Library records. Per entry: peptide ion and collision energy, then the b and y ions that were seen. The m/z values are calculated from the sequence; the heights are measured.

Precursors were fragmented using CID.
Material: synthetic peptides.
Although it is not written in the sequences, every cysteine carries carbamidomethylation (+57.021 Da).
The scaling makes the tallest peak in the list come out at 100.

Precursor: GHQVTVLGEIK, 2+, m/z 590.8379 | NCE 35
195.09 28 b2
260.20 10 y2
323.15 22 b3
368.21 1 b7 2+
380.23 1 y7 2+
389.24 2 y3
422.21 18 b4
446.26 14 y4
461.24 1 b9 2+
493.80 1 y9 2+
523.26 6 b5
559.34 13 y5
562.33 6 y10 2+
622.33 6 b6
658.41 11 y6
735.41 15 b7
759.46 48 y7
792.44 4 b8
858.53 60 y8
921.48 20 b9
986.59 100 y9
1034.56 8 b10

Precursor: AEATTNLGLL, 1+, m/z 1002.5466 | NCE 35
302.21 1 y3
373.17 1 b4
415.29 1 y4
474.22 1 b5
529.33 7 y5
588.26 9 b6
630.38 9 y6
701.35 45 b7
731.43 8 y7
758.37 11 b8
802.47 8 y8
871.45 100 b9
931.51 2 y9

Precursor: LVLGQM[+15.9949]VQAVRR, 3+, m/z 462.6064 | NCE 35
166.11 1 y2 2+
175.12 1 y1
213.16 10 b2
251.17 1 y4 2+
315.20 1 y5 2+
326.24 1 b3
331.22 1 y2
364.73 1 y6 2+
383.27 1 b4
430.29 1 y3
438.25 1 y7 2+
501.33 1 y4
502.28 1 y8 2+
511.32 1 b5
530.79 8 y9 2+
587.33 100 y10 2+
606.35 1 b11 2+
629.38 1 y5
636.86 3 y11 2+
658.36 1 b6
728.45 1 y6
757.43 1 b7
885.49 1 b8

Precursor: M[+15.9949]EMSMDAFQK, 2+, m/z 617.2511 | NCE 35
275.17 3 y2
277.09 5 b2
370.18 1 y6 2+
408.13 6 b3
422.24 4 y3
479.21 2 y8 2+
493.28 6 y4
495.16 2 b4
608.30 100 y5
626.20 2 b5
739.34 7 y6
741.23 3 b6
812.26 3 b7
826.38 14 y7
957.42 12 y8
959.33 11 b8
1086.46 2 y9
1087.39 8 b9

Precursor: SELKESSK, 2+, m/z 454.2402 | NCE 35
147.11 9 y1
217.08 53 b2
234.14 3 y2
289.66 3 y5 2+
294.16 1 b5 2+
321.18 13 y3
330.17 13 b3
346.20 41 y6 2+
381.19 4 b7 2+
410.72 13 y7 2+
450.22 3 y4
458.26 1 b4
578.31 34 y5
587.30 10 b5
674.34 6 b6
691.40 100 y6
761.37 10 b7
820.44 1 y7

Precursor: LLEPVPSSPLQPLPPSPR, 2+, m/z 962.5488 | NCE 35
272.17 1 y2
356.22 2 b3
359.20 1 y3
453.27 2 b4
456.26 2 y4
551.32 1 y10 2+
552.34 20 b5
553.31 52 y5
638.36 1 y12 2+
649.39 1 b6
666.39 1 y6
736.42 5 y14 2+
736.42 5 b7
763.45 26 y7
823.46 11 b8
891.50 7 y8
906.01 2 y17 2+
920.51 1 b9
1004.59 1 y9
1033.59 4 b10
1101.64 23 y10
1161.65 13 b11
1188.67 6 y11
1275.71 3 y12
1371.79 29 b13
1372.76 100 y13
1471.83 1 y14
1565.89 1 b15
1568.88 11 y15
1652.93 2 b16
1697.92 1 y16
1749.98 1 b17

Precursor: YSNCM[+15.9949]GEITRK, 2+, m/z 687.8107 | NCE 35
251.10 4 b2
303.21 11 y2
352.21 1 y6 2+
365.15 5 b3
404.26 41 y3
505.74 20 y8 2+
517.35 67 y4
525.18 11 b4
562.76 100 y9 2+
606.28 86 y10 2+
614.76 16 b10 2+
646.39 62 y5
672.21 9 b5
703.41 57 y6
729.23 2 b6
850.45 28 y7
858.28 15 b7
971.36 10 b8
1010.48 30 y8
1072.41 4 b9
1124.52 10 y9
1211.55 4 y10
1228.51 24 b10

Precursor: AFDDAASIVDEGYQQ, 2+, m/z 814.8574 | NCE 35
275.14 3 y2
334.14 1 b3
438.20 1 y3
449.17 2 b4
495.22 10 y4
520.20 5 b5
591.24 20 b6
624.26 6 y5
678.27 12 b7
739.29 82 y6
791.36 44 b8
838.36 100 y7
890.43 51 b9
951.44 18 y8
1005.45 7 b10
1038.47 39 y9
1109.51 9 y10
1134.49 14 b11
1180.55 2 y11
1191.52 2 b12
1295.57 1 y12
1354.58 6 b13
1410.60 1 y13
1482.64 9 b14

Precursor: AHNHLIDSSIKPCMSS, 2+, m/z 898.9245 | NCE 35
323.15 1 b3
324.12 1 y3
460.21 5 b4
484.15 4 y4
488.24 2 b9 2+
556.24 3 y10 2+
573.29 18 b5
581.21 70 y5
657.35 1 b12 2+
669.33 4 y12 2+
686.37 35 b6
709.30 46 y6
737.37 5 b13 2+
737.86 5 y13 2+
794.88 15 y14 2+
801.40 52 b7
802.89 19 b14 2+
822.38 7 y7
846.40 27 b15 2+
863.41 10 y15 2+
888.43 5 b8
909.42 6 y8
975.46 7 b9
996.45 53 y9
1088.55 33 b10
1111.48 30 y10
1216.64 100 b11
1224.56 39 y11
1313.70 2 b12
1337.64 14 y12
1473.73 1 b13
1474.70 17 y13
1588.75 13 y14

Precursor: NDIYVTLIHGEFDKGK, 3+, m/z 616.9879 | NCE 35
204.13 1 y2
230.08 5 b2
297.67 1 y5 2+
332.23 1 y3
343.16 15 b3
362.19 1 y6 2+
447.26 1 y4
459.23 2 y8 2+
506.22 4 b4
515.77 3 y9 2+
535.29 1 b9 2+
572.31 4 y10 2+
605.29 7 b5
622.84 3 y11 2+
672.37 29 y12 2+
701.85 1 b12 2+
706.34 1 b6
723.37 1 y6
753.90 100 y13 2+
759.37 1 b13 2+
780.39 1 y7
810.44 43 y14 2+
819.42 1 b7
823.41 1 b14 2+
851.93 4 b15 2+
867.96 6 y15 2+
917.45 1 y8
932.51 1 b8
1030.53 1 y9
1069.57 1 b9
1143.62 1 y10

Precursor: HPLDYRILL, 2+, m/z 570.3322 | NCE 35
232.12 1 b4 2+
235.12 37 b2
245.19 1 y2
339.22 1 y5 2+
348.20 1 b3
358.27 1 y3
391.70 2 b6 2+
396.73 1 y6 2+
448.24 3 b7 2+
453.28 1 y7 2+
463.23 13 b4
501.80 100 y8 2+
504.78 25 b8 2+
514.37 3 y4
626.29 1 b5
677.43 41 y5
782.39 1 b6
792.46 23 y6
895.48 1 b7
905.55 43 y7
1002.60 28 y8
1008.56 1 b8

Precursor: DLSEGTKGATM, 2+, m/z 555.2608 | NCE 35
229.12 31 b2
251.11 38 y2
254.13 1 y5 2+
316.15 16 b3
322.14 1 y3
366.18 1 b7 2+
379.16 4 y4
397.69 1 y8 2+
430.21 2 b9 2+
441.21 40 y9 2+
445.19 13 b4
480.74 23 b10 2+
497.75 4 y10 2+
502.21 7 b5
507.26 20 y5
603.26 12 b6
608.31 14 y6
665.33 79 y7
731.36 15 b7
788.38 2 b8
794.37 36 y8
859.42 76 b9
881.40 100 y9
960.46 69 b10
994.49 1 y10